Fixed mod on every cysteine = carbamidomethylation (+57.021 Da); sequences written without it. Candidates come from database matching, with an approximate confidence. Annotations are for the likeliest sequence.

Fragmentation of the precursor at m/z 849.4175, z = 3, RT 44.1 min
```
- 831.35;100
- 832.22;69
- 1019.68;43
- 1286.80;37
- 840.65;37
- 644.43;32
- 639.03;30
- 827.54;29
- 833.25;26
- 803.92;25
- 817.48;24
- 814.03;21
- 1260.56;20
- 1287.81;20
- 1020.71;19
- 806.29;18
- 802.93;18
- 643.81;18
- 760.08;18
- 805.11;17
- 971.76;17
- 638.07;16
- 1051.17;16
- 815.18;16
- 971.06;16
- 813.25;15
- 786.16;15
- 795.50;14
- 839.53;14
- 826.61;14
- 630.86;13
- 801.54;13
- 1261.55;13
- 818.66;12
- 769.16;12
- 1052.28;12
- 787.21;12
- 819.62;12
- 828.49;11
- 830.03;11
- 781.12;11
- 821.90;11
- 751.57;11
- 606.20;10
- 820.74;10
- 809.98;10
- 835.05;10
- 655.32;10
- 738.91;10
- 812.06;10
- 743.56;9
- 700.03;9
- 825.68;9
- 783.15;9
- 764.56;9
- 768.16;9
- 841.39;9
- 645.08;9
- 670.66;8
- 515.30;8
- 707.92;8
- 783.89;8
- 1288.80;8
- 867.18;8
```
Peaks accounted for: {"1019.68": "y9", "1286.80": "y12", "1051.17": "y20++", "606.20": "b5", "1260.56": "b12", "630.86": "b12++", "764.56": "b15++", "813.25": "b16++", "1020.71": "y9 isotope", "1261.55": "b12 isotope", "1287.81": "y12 isotope"}
Putative IDs:
#1 [Acetyl]-ADGCCPGNTTAIPAVPTITTYPVK (fairly high)
Theoretical neutral mass: 2545.2193 Da
Matched intensity: 19%
Bonds covered: 5 of 23
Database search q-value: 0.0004
Taxon: Homo sapiens
Order not shown by the fragments: A1-C4, P6-I12, P13-V15, T17-K24

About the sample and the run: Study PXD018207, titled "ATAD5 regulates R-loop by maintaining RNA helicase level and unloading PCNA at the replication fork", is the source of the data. This one is from Homo sapiens. Experimental condition: strain: HEK293T; material: nuclear extract; extract: Strep-Tactin pull-down. Proteins were subjected to digestion with trypsin. Note that the data were acquired on Orbitrap Fusion Lumos with CID fragmentation. Fragment masses are of low resolution, good to about 0.5 m/z.